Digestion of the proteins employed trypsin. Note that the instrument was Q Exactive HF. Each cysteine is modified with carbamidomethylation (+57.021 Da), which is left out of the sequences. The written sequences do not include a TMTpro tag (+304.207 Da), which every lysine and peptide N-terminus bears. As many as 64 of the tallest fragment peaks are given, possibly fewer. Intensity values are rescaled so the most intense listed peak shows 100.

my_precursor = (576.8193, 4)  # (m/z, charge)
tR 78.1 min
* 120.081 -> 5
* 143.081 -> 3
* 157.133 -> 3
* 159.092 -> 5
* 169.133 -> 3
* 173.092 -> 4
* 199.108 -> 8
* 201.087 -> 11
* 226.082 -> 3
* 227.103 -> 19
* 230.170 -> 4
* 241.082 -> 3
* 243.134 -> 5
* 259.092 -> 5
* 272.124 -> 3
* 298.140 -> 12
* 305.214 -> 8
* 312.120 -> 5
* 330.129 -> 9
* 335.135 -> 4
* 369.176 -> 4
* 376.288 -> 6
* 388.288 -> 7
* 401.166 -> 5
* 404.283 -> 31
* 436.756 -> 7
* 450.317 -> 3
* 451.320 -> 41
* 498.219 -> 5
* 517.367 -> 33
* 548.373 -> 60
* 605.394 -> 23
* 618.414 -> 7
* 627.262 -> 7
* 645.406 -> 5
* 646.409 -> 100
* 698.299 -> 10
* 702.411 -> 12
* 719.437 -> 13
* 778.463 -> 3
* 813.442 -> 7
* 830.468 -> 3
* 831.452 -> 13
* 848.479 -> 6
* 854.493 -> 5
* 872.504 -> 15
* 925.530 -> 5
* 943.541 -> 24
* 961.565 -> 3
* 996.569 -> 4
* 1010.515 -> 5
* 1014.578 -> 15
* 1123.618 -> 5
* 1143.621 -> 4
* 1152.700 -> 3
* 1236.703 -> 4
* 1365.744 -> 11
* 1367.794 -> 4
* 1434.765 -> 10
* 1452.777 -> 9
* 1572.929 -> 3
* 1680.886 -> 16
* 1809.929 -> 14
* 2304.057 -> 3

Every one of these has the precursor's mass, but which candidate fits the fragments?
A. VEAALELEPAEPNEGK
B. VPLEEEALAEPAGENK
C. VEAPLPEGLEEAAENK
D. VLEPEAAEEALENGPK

Choose D, VLEPEAAEEALENGPK.

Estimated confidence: very high, 99%
Peaks accounted for:
mz,ion
143.081,internal-AA
173.092,internal-EA-CO
199.108,internal-EP-CO
201.087,internal-EA
227.103,internal-EP
241.082,internal-EE-H2O
243.134,internal-LE
259.092,internal-EE
272.124,internal-EAA
298.140,internal-PEA
305.214,whole tag
312.120,internal-AEE-H2O
330.129,internal-AEE
369.176,internal-PEAA
376.288,a1+
401.166,internal-EAAE
404.283,b1+
451.320,y1+
498.219,internal-PEAAE
517.367,b2+
548.373,y2+
605.394,y3+
618.414,a3+
627.262,internal-PEAAEE
646.409,b3+
702.411,y4-NH3+
719.437,y4+
830.468,y5-H2O+
831.452,y5-NH3+
848.479,y5+
854.493,b5-H2O+
872.504,b5+
925.530,b6-H2O+
943.541,b6+
961.565,y6+
996.569,b7-H2O+
1014.578,b7+
1143.621,b8+